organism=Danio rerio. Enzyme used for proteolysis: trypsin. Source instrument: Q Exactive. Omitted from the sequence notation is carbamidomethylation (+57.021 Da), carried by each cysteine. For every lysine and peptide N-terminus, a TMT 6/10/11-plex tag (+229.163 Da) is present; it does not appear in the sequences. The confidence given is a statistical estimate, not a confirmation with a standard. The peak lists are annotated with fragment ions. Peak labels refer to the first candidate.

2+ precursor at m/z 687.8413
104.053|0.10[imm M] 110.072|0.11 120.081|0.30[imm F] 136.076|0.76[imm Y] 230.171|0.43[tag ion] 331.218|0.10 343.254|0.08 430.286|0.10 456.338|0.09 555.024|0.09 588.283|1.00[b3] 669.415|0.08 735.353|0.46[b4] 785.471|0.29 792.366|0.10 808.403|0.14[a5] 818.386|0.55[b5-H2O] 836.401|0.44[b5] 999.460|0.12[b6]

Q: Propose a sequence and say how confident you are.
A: {"DQDFTYMIL": 0.98}

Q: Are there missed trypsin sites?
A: None were missed.

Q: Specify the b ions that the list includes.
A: b3, b4, b5 and b6.